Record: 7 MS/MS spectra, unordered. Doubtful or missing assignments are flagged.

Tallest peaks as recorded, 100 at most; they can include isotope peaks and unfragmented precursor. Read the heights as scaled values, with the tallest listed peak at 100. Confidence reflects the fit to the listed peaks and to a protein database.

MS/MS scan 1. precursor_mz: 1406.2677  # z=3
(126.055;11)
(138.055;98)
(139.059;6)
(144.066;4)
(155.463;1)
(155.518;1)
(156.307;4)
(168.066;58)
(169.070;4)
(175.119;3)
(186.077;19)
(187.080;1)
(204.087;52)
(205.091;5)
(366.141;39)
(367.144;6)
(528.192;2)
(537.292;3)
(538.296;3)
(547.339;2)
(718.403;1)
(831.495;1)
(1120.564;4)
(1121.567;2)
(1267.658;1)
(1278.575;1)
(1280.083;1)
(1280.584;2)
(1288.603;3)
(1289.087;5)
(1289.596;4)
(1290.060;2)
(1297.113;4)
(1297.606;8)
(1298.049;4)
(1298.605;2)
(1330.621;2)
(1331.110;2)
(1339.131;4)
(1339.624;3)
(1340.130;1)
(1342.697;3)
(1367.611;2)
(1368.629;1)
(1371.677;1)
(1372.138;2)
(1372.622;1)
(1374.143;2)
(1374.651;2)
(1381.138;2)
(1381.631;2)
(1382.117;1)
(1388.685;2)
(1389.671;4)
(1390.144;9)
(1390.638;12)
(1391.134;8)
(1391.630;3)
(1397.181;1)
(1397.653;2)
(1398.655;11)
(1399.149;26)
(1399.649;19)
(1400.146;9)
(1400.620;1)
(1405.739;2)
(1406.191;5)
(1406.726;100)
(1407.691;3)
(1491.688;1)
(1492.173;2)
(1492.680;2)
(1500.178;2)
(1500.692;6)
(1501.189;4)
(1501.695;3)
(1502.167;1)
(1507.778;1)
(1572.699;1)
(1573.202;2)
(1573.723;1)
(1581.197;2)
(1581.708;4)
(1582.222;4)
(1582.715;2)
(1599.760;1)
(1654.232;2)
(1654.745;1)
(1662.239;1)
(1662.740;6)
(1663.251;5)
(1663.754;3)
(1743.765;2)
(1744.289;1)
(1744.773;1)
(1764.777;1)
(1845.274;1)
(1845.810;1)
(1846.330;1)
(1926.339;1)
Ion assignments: y_1 (175.119), y_4 (547.339), y_6 (718.403), y_7 (831.495), y_9 (1120.564), HexNAc fragment oxonium (138.055), HexNAc fragment oxonium (144.066), HexNAc-2H2O oxonium (168.066), HexNAc-H2O oxonium (186.077), HexNAc oxonium (204.087), HexHexNAc oxonium (366.141), Hex2HexNAc oxonium (528.192), Y0^2+ (1297.113), Y1^2+ (1398.655), Y2^2+ (1500.178), Y3^2+ (1581.197), Y4^2+ (1662.239), HexNAc fragment oxonium 13C (139.059), HexNAc-2H2O oxonium 13C (169.070), HexNAc-H2O oxonium 13C (187.080), HexNAc oxonium 13C (205.091), HexHexNAc oxonium 13C (367.144), y_9 13C (1121.567), Y0^2+ 13C (1297.606), Y1^2+ 13C (1399.149), Y1^2+ 13C2 (1399.649), Y1^2+ 13C3 (1400.146), Y2^2+ 13C (1500.692), Y2^2+ 13C2 (1501.189), Y2^2+ 13C3 (1501.695), Y3^2+ 13C (1581.708), Y3^2+ 13C2 (1582.222), Y3^2+ 13C3 (1582.715), Y4^2+ 13C (1662.740), Y4^2+ 13C2 (1663.251), Y4^2+ 13C3 (1663.754)
Top hit: QLSC[Carbamidomethyl]VANQN[Glycan:HexNAc4Hex5]GSQADC[Carbamidomethyl]ELGNPFKR picked at isotope +1
P(correct): 0.90
Theoretical neutral mass: 4214.7625 Da; Bonds covered: 5 of 22; Source protein: Integrin alpha-6 (ITGA6, P23229); Protein's organism: Homo sapiens; Residues the ladder does not order: Q1-D14, C15-E16, G18-N19, P20-K22

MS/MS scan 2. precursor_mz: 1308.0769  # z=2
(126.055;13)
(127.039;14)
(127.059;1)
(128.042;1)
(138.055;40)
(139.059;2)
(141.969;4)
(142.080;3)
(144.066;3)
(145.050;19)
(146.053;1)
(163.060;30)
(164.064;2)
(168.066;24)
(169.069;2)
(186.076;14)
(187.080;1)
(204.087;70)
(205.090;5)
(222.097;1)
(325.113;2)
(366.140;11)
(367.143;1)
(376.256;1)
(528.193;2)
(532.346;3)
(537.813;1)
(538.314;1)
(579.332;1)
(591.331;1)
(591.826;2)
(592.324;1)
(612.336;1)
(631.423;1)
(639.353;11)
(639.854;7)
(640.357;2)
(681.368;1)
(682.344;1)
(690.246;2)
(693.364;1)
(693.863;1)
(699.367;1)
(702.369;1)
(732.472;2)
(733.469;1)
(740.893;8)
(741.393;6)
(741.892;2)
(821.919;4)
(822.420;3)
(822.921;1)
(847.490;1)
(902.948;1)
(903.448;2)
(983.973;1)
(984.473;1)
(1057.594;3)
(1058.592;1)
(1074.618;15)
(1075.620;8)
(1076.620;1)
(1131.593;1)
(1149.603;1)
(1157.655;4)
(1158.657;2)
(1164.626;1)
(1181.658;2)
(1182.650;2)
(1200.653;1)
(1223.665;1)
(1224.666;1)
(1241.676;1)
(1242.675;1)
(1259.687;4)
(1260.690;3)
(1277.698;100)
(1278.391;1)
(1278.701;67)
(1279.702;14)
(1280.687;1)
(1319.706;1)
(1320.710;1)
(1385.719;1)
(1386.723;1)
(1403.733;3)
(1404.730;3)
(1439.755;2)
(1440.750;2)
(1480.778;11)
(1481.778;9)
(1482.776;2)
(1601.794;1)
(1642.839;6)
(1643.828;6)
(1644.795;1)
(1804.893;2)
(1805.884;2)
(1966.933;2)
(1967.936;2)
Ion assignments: y_3 (376.256), y_5 (532.346), y_8 (847.490), b_7 (699.367), b_7-NH3 (682.344), HexNAc fragment oxonium (138.055), HexNAc fragment oxonium (144.066), HexNAc-2H2O oxonium (168.066), HexNAc-H2O oxonium (186.076), HexNAc oxonium (204.087), HexHexNAc oxonium (366.140), Hex2HexNAc oxonium (528.193), Y0^2+ (537.813), Y1^2+ (639.353), Y2^2+ (740.893), Y3^2+ (821.919), Y4^2+ (902.948), Y5^2+ (983.973), Y0 (1074.618), Y1 (1277.698), Y2 (1480.778), Y3 (1642.839), Y4 (1804.893), Y5 (1966.933), HexNAc fragment oxonium 13C (139.059), HexNAc-2H2O oxonium 13C (169.069), HexNAc-H2O oxonium 13C (187.080), HexNAc oxonium 13C (205.090), HexHexNAc oxonium 13C (367.143), Y0^2+ 13C (538.314), Y1^2+ 13C (639.854), Y1^2+ 13C2 (640.357), Y2^2+ 13C (741.393), Y2^2+ 13C2 (741.892), Y3^2+ 13C (822.420), Y3^2+ 13C2 (822.921), Y4^2+ 13C (903.448), Y5^2+ 13C (984.473), Y0 13C (1075.620), Y0 13C2 (1076.620), Y1 13C (1278.701), Y1 13C2 (1279.702), Y2 13C (1481.778), Y2 13C2 (1482.776), Y3 13C (1643.828), Y4 13C (1805.884), Y5 13C (1967.936)
Top hit: LN[Glycan:HexNAc2Hex7]DTVGVTKK
P(correct): 0.90
Theoretical neutral mass: 2614.1366 Da; Bonds covered: 3 of 9; Source protein: Laminin subunit alpha-3 (LAMA3, Q16787); Protein's organism: Homo sapiens; Residues the ladder does not order: L1-N2, D3-V5, G6-V7, T8-K10

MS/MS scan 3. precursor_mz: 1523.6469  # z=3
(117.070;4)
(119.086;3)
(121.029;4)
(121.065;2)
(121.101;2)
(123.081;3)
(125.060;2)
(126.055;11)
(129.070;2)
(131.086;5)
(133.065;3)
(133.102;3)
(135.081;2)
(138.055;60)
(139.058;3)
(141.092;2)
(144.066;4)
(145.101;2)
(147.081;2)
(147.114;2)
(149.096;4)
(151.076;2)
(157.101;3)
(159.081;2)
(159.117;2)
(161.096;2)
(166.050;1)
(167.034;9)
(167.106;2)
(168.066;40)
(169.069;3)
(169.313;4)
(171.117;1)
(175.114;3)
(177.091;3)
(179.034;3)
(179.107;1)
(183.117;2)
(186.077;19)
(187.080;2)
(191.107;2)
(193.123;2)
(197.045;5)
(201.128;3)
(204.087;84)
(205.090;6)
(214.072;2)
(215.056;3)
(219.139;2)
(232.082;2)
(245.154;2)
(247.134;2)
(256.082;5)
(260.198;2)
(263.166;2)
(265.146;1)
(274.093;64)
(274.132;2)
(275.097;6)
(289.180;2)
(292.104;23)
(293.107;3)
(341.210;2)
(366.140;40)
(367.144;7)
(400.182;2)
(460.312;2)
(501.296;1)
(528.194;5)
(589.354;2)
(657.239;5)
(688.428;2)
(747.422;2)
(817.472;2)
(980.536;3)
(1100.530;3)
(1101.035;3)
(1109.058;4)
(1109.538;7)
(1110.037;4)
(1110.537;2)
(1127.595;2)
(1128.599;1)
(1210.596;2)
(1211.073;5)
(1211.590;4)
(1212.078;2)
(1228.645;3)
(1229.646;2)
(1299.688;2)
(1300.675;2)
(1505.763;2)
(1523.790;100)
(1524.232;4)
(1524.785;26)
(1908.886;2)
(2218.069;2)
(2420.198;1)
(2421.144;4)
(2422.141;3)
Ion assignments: y_1 (147.114), y_2 (260.198), y_4 (460.312), y_5 (589.354), y_6 (688.428), y_7 (817.472), y_8 (980.536), y_9 (1127.595), y_10 (1228.645), y_11 (1299.688), b_4 (400.182), HexNAc fragment oxonium (138.055), HexNAc fragment oxonium (144.066), HexNAc-2H2O oxonium (168.066), HexNAc-H2O oxonium (186.077), HexNAc oxonium (204.087), NeuAc-H2O oxonium (274.093), NeuAc oxonium (292.104), HexHexNAc oxonium (366.140), Hex2HexNAc oxonium (528.194), HexHexNAcNeuAc oxonium (657.239), Y0^2+ (1109.058), Y1^2+ (1210.596), Y1 (2420.198), HexNAc fragment oxonium 13C (139.058), HexNAc-2H2O oxonium 13C (169.069), HexNAc-H2O oxonium 13C (187.080), HexNAc oxonium 13C (205.090), NeuAc-H2O oxonium 13C (275.097), NeuAc oxonium 13C (293.107), HexHexNAc oxonium 13C (367.144), y_9 13C (1128.599), y_10 13C (1229.646)
Top hit: AQEALSM[Oxidation]GNATFYEVESILK carrying about 2352 Da of N-glycan of unsettled composition
P(correct): 0.90

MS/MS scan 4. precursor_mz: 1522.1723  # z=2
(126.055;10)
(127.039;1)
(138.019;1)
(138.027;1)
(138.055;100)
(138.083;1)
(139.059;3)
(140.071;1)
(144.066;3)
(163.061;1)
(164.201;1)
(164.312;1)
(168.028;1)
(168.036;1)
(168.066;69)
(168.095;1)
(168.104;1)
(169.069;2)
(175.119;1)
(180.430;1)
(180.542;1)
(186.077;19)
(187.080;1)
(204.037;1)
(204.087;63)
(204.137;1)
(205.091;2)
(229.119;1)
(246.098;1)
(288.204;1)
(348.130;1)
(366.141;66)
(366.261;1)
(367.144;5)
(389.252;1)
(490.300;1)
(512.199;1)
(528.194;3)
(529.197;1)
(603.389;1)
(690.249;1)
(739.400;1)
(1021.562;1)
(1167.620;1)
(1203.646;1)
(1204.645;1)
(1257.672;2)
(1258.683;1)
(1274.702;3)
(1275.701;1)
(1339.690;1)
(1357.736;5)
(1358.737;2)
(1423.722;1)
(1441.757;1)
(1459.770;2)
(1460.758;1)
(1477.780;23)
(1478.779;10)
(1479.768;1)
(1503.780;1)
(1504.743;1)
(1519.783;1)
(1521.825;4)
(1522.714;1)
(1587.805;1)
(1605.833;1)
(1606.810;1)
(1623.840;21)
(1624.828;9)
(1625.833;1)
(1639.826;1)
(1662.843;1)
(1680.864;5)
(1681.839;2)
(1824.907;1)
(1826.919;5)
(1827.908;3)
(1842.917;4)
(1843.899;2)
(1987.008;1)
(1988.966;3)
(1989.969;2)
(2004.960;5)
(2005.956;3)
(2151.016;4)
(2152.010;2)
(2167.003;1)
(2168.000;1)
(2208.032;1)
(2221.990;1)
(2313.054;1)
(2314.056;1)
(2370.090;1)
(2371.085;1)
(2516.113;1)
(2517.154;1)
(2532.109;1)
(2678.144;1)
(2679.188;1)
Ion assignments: -
Top hit: no reliable match

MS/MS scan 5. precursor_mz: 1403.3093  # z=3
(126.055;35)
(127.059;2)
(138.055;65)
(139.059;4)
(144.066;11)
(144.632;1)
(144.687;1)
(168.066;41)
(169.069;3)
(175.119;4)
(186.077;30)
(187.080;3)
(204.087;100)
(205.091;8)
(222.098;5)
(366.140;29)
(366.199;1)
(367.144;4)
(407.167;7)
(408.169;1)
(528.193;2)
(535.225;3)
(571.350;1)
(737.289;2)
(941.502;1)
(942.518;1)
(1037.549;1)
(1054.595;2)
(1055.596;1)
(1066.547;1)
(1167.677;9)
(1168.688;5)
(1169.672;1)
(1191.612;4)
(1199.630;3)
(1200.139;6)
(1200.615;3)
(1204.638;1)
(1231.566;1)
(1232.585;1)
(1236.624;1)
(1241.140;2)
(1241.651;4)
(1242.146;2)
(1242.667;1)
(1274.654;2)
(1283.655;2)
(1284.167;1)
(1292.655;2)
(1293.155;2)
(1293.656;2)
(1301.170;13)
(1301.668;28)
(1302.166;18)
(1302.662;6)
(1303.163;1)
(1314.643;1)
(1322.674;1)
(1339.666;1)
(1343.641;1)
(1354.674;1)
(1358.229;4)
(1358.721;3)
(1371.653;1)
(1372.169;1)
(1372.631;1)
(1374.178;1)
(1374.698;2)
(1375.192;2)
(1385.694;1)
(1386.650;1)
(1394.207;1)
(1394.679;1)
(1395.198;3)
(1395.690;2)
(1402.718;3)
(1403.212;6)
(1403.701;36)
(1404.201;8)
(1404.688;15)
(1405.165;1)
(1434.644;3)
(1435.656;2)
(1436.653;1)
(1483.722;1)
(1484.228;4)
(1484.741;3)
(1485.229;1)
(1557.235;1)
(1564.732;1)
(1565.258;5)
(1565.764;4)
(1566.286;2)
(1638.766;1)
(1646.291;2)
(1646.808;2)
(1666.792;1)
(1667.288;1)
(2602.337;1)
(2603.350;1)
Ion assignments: y_1 (175.119), y_4 (535.225), y_6 (737.289), y_11 (1231.566), b_5 (571.350), b_8 (941.502), b_9 (1054.595), b_10 (1167.677), b_9-NH3 (1037.549), HexNAc fragment oxonium (138.055), HexNAc fragment oxonium (144.066), HexNAc-2H2O oxonium (168.066), HexNAc-H2O oxonium (186.077), HexNAc oxonium (204.087), HexHexNAc oxonium (366.140), Hex2HexNAc oxonium (528.193), Y0^2+ (1199.630), Y1^2+ (1301.170), Y1+Fuc^2+ (1374.178), Y3^2+ (1483.722), Y4^2+ (1564.732), HexNAc fragment oxonium 13C (139.059), HexNAc-2H2O oxonium 13C (169.069), HexNAc-H2O oxonium 13C (187.080), HexNAc oxonium 13C (205.091), HexHexNAc oxonium 13C (367.144), b_9 13C (1055.596), b_10 13C (1168.688), Y0^2+ 13C (1200.139), Y1^2+ 13C (1301.668), Y1^2+ 13C2 (1302.166), Y1^2+ 13C3 (1302.662), Y3^2+ 13C (1484.228), Y3^2+ 13C2 (1484.741)
Top hit: KIESINQQLLPLGN[Glycan:HexNAc5Hex4Fuc1]ISDNMDR
P(correct): 0.90
Theoretical neutral mass: 4206.8983 Da; Bonds covered: 7 of 20; Source protein: Laminin subunit alpha-3 (LAMA3, Q16787); Protein's organism: Homo sapiens; Residues the ladder does not order: K1-I5, N6-Q8, P11-I15, S16-D17, N18-D20

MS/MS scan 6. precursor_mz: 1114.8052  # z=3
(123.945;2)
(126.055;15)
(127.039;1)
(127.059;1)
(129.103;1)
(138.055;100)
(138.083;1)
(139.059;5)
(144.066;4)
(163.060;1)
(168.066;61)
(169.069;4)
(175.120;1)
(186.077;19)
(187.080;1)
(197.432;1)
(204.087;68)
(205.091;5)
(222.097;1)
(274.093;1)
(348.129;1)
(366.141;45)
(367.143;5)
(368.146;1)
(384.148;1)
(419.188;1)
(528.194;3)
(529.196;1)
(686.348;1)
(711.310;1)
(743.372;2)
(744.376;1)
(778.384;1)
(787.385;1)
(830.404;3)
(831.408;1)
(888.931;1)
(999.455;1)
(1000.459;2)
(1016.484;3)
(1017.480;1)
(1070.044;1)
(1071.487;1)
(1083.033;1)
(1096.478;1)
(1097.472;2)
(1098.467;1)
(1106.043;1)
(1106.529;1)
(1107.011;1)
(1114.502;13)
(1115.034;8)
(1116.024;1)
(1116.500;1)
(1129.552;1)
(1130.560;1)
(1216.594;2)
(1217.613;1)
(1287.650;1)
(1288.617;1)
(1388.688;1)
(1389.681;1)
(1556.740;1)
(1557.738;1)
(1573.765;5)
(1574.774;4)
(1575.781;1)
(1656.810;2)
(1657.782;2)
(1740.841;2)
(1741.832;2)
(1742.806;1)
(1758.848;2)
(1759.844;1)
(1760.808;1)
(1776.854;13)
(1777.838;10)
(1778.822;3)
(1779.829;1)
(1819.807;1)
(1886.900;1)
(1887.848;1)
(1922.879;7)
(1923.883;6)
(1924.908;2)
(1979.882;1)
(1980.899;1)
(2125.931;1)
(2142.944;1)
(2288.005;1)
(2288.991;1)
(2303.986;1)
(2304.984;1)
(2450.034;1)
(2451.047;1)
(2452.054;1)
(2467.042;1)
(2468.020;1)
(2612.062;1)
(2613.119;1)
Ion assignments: y_1 (175.120), y_6 (686.348), y_7 (743.372), y_8 (830.404), y_9 (1016.484), y_11 (1216.594), y_12 (1287.650), y_13 (1388.688), HexNAc fragment oxonium (138.055), HexNAc fragment oxonium (144.066), HexNAc-2H2O oxonium (168.066), HexNAc-H2O oxonium (186.077), HexNAc oxonium (204.087), HexHexNAc oxonium (366.141), Hex2HexNAc oxonium (528.194), Y0 (1573.765), Y1 (1776.854), HexNAc fragment oxonium 13C (139.059), HexNAc-2H2O oxonium 13C (169.069), HexNAc-H2O oxonium 13C (187.080), HexNAc oxonium 13C (205.091), HexHexNAc oxonium 13C (367.143), HexHexNAc oxonium 13C2 (368.146), Hex2HexNAc oxonium 13C (529.196), y_7 13C (744.376), y_8 13C (831.408), y_9 13C (1017.480), y_13 13C (1389.681), Y0 13C (1574.774), Y0 13C2 (1575.781)
Top hit: N[Glycan:HexNAc4Hex5Fuc1]ATASLWSGPGLEDR
P(correct): 0.90
Theoretical neutral mass: 3341.3928 Da; Bonds covered: 8 of 14; Source protein: Laminin subunit beta-3 (LAMB3, Q13751); Protein's organism: Homo sapiens; Residues the ladder does not order: N1-A2, S5-L6, P10-D14

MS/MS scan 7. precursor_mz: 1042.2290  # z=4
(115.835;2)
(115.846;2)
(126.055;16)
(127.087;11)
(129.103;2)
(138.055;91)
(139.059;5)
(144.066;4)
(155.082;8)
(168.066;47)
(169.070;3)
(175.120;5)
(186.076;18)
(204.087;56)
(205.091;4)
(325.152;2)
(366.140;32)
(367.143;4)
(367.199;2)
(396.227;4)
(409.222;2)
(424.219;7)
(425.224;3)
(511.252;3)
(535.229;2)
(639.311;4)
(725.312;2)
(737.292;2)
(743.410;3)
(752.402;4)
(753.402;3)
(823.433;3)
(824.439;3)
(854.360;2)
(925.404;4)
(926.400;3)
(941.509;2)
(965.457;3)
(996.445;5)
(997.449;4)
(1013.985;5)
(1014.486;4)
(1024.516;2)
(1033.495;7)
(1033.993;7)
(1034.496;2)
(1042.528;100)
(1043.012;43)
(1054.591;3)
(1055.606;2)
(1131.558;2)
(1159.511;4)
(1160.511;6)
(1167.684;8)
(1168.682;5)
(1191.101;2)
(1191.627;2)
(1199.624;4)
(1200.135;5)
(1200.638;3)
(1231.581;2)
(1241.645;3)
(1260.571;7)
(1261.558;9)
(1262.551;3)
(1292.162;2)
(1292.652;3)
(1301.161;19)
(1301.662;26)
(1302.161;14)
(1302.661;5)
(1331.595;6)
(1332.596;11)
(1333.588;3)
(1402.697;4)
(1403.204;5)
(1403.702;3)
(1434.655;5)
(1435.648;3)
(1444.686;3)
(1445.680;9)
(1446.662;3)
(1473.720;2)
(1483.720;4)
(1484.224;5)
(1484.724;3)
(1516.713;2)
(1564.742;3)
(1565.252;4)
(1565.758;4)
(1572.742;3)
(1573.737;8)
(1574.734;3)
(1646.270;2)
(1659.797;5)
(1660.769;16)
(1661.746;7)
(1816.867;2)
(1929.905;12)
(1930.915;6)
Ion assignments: -
Top hit: no peptide assigned

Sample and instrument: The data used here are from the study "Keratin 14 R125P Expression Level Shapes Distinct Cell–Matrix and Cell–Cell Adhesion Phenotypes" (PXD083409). The sample comes from Homo sapiens. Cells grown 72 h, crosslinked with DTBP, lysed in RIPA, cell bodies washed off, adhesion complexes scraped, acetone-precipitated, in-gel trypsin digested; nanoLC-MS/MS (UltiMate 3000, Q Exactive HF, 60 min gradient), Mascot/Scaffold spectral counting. Experimental condition: material: integrin adhesion complexes from keratinocytes; time: 72 h culture; extract: DTBP-crosslinked integrin adhesion complex isolation, in-gel trypsin digestion. Digest: trypsin. Instrument | Q Exactive HF.